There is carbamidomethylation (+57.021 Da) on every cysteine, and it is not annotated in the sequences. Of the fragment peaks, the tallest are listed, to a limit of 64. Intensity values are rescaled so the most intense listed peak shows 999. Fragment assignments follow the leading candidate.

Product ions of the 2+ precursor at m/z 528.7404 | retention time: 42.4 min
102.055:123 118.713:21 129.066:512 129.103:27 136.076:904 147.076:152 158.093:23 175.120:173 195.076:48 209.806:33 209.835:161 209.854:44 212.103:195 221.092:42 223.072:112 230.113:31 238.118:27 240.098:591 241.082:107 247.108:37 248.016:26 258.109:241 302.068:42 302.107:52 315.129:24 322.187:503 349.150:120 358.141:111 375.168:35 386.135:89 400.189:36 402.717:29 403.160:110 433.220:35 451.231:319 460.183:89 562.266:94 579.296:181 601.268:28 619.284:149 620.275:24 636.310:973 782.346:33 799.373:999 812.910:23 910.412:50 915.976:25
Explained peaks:
102.055  a1+
136.076  imm. Y
158.093  y1-NH3+
175.120  y1+
221.092  int(YG)
230.113  a2+
240.098  b2-H2O+
241.082  b2-NH3+
258.109  b2+
315.129  int(GQE)
322.187  y2+
349.150  int(QYG)
400.189  y6++
403.160  b3-H2O+
433.220  y3-H2O+
451.231  y3+
460.183  b4-H2O+
562.266  y4-NH3+
619.284  y5-NH3+
636.310  y5+
782.346  y6-NH3+
799.373  y6+
910.412  y7-NH3+
Peptide call: EQYGQEFR - 99%
Molecular formula: C46H65N13O16
Mass error: -0.9 ppm
Share of listed intensity explained: 74%
Bonds covered: 5 of 7
From protein: DNA-directed RNA polymerase subunit beta' (rpoC, A0A3Q8CS41)
Taxon: Liquorilactobacillus hordei
Observed mass: 1055.466 Da

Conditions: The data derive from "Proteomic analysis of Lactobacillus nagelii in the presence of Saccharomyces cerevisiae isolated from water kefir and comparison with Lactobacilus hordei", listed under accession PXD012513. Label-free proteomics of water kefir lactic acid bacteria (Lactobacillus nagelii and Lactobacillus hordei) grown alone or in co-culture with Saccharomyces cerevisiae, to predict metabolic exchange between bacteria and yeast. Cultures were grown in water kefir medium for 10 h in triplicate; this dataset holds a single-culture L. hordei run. Recorded for this sample: organism: Liquorilactobacillus hordei; strain: TMW 1.1822; material: whole culture cells; treatment: none (single culture); time: 10 hour; medium: water kefir medium. Digest: trypsin. Spectra were acquired by HCD fragmentation; the instrument was Q Exactive HF.